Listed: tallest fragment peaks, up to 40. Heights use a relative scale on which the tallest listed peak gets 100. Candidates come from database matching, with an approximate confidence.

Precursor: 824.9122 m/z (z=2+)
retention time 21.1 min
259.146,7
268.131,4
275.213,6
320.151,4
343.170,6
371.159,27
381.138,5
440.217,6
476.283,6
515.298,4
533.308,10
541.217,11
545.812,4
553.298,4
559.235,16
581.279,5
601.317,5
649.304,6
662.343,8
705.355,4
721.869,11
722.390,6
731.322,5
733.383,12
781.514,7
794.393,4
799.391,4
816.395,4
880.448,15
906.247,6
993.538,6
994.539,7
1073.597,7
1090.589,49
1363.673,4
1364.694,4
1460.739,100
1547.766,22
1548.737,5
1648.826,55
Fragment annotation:
1460.739  y14
1648.826  precursor
1090.589  y10
371.159  internal-PSGE
1547.766  y15
559.235  b6
880.448  y8
733.383  y7
721.869  y14-H2O++
541.217  b6-H2O
533.308  y5
662.343  y6
994.539  y9 isotope
993.538  y9
476.283  y4
601.317  y11-H2O++
1363.673  y13
816.395  precursor-NH3++
268.131  b3-H2O
515.298  y5-H2O
Likeliest peptide: TSPSGEPIFAEGSNKK (confidence 99%)
Chemical formula: C71H113N19O26
Backbone bonds with an ion: 10 of 15
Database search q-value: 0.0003
Neutral mass: 1647.810 Da

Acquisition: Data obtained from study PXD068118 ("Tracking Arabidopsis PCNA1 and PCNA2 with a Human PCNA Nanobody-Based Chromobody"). Organism of origin: Arabidopsis thaliana. Recorded for this sample: material: flower buds; treatment: pull-down with RFP-Trap; extract: formaldehyde cross-linked RFP-Trap immunoprecipitate. Digested with trypsin. Measurements were performed with timsTOF Pro 2 as the instrument.